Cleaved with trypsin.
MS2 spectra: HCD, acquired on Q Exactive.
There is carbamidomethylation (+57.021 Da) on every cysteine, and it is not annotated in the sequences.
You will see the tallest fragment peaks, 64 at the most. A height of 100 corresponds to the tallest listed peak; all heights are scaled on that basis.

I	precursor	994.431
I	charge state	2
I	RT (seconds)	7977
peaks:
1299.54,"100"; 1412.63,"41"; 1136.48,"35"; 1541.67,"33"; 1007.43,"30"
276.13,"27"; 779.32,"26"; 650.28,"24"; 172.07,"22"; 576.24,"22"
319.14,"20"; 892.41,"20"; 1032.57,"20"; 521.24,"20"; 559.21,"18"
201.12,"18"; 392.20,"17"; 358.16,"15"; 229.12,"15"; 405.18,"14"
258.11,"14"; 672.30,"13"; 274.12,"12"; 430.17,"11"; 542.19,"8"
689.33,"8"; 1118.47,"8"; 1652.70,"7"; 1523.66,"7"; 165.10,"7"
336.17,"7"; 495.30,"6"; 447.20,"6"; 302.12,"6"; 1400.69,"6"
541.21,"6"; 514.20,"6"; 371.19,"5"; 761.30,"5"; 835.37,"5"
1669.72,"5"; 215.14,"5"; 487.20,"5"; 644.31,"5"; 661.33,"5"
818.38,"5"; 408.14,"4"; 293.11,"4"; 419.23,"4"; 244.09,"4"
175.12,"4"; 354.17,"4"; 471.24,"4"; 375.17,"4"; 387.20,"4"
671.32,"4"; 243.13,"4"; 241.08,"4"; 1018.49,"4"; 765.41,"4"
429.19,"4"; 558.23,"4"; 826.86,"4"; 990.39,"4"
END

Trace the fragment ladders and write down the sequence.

Precursor neutral mass is 1986.847 Da (m/z 994.431, charge state 2+).

The y series goes from the C-terminus, and its starting value is water plus a proton (19.018):
y? 392.20: +373.18 = a stretch that the mass alone does not identify
y? 521.24: +129.04 = E
y? 650.28: +129.04 = E
y? 779.32: +129.04 = E
y? 892.41: +113.09 = L/I
y? 1007.43: +115.02 = D
y? 1136.48: +129.05 = E
y? 1299.54: +163.06 = Y
y? 1412.63: +113.09 = L/I
y? 1541.67: +129.04 = E
y? 1669.72: +128.05 = Q
The last y ion falls 318.13 short of MH+, which corresponds to a stretch that the mass alone does not identify

From a start of one proton (1.007), the b ions read from the N-terminal end:
b2 172.07: +171.06 = possibly G + N
b3 319.14: +147.07 = F
b4 447.20: +128.06 = Q
b5 576.24: +129.04 = E
b6 689.33: +113.09 = L/I

What the steps support is [171.06 Da]FQELYEDLEEE[373.18 Da]; they leave the rest open. L stands for leucine or isoleucine, which have the same mass.

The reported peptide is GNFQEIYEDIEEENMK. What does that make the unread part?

The gap of 171.06 is GN, calculated 171.064.
The gap of 373.18 is NMK, calculated 373.178.
Peptide mass: 1986.852 Da (calculated).

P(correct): 0.99
Ions assigned: y10 (1299.54), y11 (1412.63), y9 (1136.48), y12 (1541.67), y8 (1007.43), int(FQ) (276.13), y6 (779.32), y5 (650.28), b2 (172.07), b5 (576.24), b3 (319.14), y7 (892.41), y4 (521.24), b5-17 (559.21), int(DI-28) (201.12), y3 (392.20), int(EDI) (358.16), int(DI) (229.12), int(FQE) (405.18), int(QE) (258.11), b6-17 (672.30), b4-17 (430.17), b6 (689.33), y9-18 (1118.47), y13-17 (1652.70), y12-18 (1523.66), b4 (447.20), b3-17 (302.12), int(QEI) (371.19), y13^2 (835.37), y13 (1669.72), int(EI-28) (215.14), int(EDIE) (487.20), a6 (661.33), int(YED) (408.14), int(YE) (293.11), int(EN) (244.09), y3-17 (375.17), b6-18 (671.32), int(EI) (243.13), b4-18 (429.19), b5-18 (558.23)